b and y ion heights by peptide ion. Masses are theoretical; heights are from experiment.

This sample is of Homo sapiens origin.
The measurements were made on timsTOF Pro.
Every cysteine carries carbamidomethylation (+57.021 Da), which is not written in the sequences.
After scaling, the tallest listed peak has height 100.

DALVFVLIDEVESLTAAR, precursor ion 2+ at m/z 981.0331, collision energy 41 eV
1562.8424/18 [y14]; 1430.7413/13 [b13]; 1415.7740/6 [y13]; 1316.7056/3 [y12]; 1214.6667/17 [b11];
1203.6216/18 [y11]; 1115.5983/15 [b10]; 1090.5375/30 [y10]; 986.5557/16 [b9]; 975.5106/43 [y9];
871.5287/28 [b8]; 846.4680/14 [y8]; 758.4447/28 [b7]; 747.3995/51 [y7]; 645.3607/100 [b6];
618.3569/69 [y6]; 546.2922/58 [b5]; 531.3250/21 [y5]; 418.2408/45 [y4]; 399.2238/37 [b4];
317.1932/15 [y3]; 300.1554/100 [b3]; 246.1561/23 [y2]

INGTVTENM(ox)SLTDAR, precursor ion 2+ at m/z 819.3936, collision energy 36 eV
1410.6530/23 [y13]; 1153.5154/29 [y10]; 1052.4677/51 [y9]; 976.4404/63 [b9]; 923.4251/74 [y8];
829.4050/44 [b8]; 809.3822/24 [y7]; 662.3468/49 [y6]; 575.3148/100 [y5]; 386.2034/49 [b4];
361.1830/92 [y3]; 228.1343/56 [b2]

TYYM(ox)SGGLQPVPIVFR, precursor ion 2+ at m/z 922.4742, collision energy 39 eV
1269.7313/8 [y12]; 1213.5558/42 [b11]; 1125.6779/16 [y10]; 1068.6564/34 [y9]; 1017.4346/28 [b9];
955.5724/30 [y8]; 889.3760/14 [b8]; 827.5138/51 [y7]; 776.2920/17 [b7]; 719.2705/8 [b6];
662.2490/46 [b5]; 631.3926/100 [y5]; 575.2170/50 [b4]; 428.1816/24 [b3]; 421.2558/80 [y3];
322.1874/19 [y2]

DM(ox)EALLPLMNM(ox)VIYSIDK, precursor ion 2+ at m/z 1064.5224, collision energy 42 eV
1098.5499/52 [y9]; 984.5070/100 [y8]; 786.3702/78 [b7]; 738.4033/26 [y6]; 689.3174/89 [b6];
625.3192/97 [y5]; 576.2334/93 [b5]; 463.1493/58 [b4]; 392.1122/75 [b3]; 375.2238/49 [y3];
263.0696/75 [b2]

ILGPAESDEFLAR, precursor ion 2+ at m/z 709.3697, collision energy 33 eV
1191.5641/19 [y11]; 1037.4899/56 [y9]; 966.4527/75 [y8]; 837.4101/47 [y7]; 750.3781/100 [y6];
668.3614/75 [b7]; 635.3511/30 [y5]; 581.3293/70 [b6]; 359.2401/39 [y3]

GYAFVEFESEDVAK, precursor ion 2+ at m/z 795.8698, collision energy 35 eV
1370.6475/55 [y12]; 1299.6104/13 [y11]; 1152.5419/78 [y10]; 1053.4735/89 [y9]; 943.4196/36 [b8];
924.4309/84 [y8]; 777.3625/58 [y7]; 667.3086/31 [b6]; 648.3199/86 [y6]; 561.2878/28 [y5];
538.2660/64 [b5]; 439.1976/100 [b4]; 432.2453/42 [y4]; 292.1292/72 [b3]; 221.0921/84 [b2];
218.1499/84 [y2]

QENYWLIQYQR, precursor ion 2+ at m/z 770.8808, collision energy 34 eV
1006.5469/54 [y7]; 947.4622/36 [b7]; 820.4676/21 [y6]; 707.3835/62 [y5]; 594.2994/28 [y4];
535.2147/86 [b4]; 466.2408/33 [y3]; 372.1514/100 [b3]; 303.1775/54 [y2]

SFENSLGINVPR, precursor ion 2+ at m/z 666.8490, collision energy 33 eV
1098.5902/46 [y10]; 1061.5262/33 [b10]; 969.5476/22 [y9]; 855.5047/50 [y8]; 848.4149/27 [b8];
768.4727/41 [y7]; 735.3308/37 [b7]; 678.3093/25 [b6]; 655.3886/100 [y6]; 598.3671/50 [y5];
565.2253/53 [b5]; 485.2831/71 [y4]; 478.1932/29 [b4]; 371.2401/50 [y3]; 364.1503/64 [b3];
272.1717/66 [y2]; 235.1077/59 [b2]

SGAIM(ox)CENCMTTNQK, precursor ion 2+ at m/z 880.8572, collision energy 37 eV
1285.4969/75 [y10]; 882.3808/100 [y7]; 722.3502/46 [y6]; 490.2620/51 [y4]; 389.2143/53 [y3]

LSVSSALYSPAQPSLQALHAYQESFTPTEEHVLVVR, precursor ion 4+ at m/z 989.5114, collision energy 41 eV
1376.2086/60 [y24++]; 1279.7004/77 [y11]; 1178.6528/52 [y10]; 908.4724/76 [b9]; 757.4041/56 [y13++];
658.3770/95 [b7]; 640.3539/62 [y11++]; 589.8300/100 [y10++]; 545.2930/70 [b6]; 486.3398/17 [y4]